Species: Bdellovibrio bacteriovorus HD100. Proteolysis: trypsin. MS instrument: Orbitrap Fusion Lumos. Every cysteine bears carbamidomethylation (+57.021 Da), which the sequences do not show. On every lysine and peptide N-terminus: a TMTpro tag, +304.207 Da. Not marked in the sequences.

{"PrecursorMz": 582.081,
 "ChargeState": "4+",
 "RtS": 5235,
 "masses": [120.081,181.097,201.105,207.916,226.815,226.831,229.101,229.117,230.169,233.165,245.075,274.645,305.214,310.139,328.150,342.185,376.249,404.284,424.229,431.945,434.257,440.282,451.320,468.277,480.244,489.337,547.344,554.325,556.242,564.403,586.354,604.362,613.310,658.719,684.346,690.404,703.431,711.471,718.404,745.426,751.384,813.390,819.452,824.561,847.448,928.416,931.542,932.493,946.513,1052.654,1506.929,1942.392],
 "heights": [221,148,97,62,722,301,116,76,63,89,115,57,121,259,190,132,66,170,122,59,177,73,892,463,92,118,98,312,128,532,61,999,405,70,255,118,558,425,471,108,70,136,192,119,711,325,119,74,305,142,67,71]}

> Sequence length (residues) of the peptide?
It has 15 residues.

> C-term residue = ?
Lysine (K)

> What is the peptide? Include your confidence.
ELGNEVPTEPMIFLK
ID confidence: very strong, 99%

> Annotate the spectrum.
Imm-F: 120.081
internal PM-CO: 201.105
internal PM: 229.101
internal EV: 229.117
intact tag: 305.214
internal PTE-H2O: 310.139
internal PTE: 328.150
internal PMI: 342.185
b1: 434.257
y1: 451.320
b2: 547.344
internal PTEPM: 556.242
y2: 564.403
b3-H2O: 586.354
b3: 604.362
y9(2+): 690.404
y3: 711.471
b4: 718.404
a5: 819.452
y4: 824.561
b5: 847.448
b6: 946.513
y6: 1052.654

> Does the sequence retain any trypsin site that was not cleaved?
No missed cleavages.

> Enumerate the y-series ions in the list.
y1, y2, y3, y4, y6 and y9.

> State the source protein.
Fumarylacetoacetase-like C-terminal domain-containing protein (Bd1253, Q6MNK0), residues 18 to 32.

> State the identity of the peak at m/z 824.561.
The peak at m/z 824.561 comes from y4, that is, the last 4 residues (IFLK), charge 1+.